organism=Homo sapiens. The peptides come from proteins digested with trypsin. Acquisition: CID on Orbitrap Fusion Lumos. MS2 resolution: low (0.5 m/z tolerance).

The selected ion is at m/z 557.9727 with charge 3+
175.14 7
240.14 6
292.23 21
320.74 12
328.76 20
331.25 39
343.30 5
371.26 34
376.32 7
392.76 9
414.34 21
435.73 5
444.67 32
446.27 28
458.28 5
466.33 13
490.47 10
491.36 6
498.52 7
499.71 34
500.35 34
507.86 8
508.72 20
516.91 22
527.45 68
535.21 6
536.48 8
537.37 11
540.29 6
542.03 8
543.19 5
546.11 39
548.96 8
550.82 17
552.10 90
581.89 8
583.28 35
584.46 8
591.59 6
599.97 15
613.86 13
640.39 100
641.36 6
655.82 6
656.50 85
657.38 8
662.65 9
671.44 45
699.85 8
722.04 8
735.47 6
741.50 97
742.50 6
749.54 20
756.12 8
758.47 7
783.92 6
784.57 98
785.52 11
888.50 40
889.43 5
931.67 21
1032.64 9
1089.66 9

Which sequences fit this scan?
[TMT6plex]-LALEQFTGHDGVR - 99%

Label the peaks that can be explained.
175.14 = y1+; 292.23 = y5++; 320.74 = y6++; 328.76 = b4++; 331.25 = y3+; 343.30 = b1+; 371.26 = y7++; 392.76 = b5++; 414.34 = b2+; 444.67 = y8++; 446.27 = y4+; 466.33 = b6++; 507.86 = b7-H2O++; 508.72 = y9++; 516.91 = b7++; 527.45 = b3+; 536.48 = b8-H2O++; 552.10 = precursor-H2O+++; 583.28 = y5+; 584.46 = y5+ isotope; 613.86 = b9++; 640.39 = y6+; 641.36 = y6+ isotope; 656.50 = b4+; 657.38 = b4+ isotope; 662.65 = b10-H2O++; 671.44 = b10++; 699.85 = b11++; 741.50 = y7+; 742.50 = y7+ isotope; 749.54 = b12++; 784.57 = b5+; 785.52 = b5+ isotope; 888.50 = y8+; 889.43 = y8+ isotope; 931.67 = b6+; 1032.64 = b7+; 1089.66 = b8+

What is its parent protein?
Tectonin beta-propeller repeat-containing protein 1 (TECPR1, Q7Z6L1), residues 631 to 643.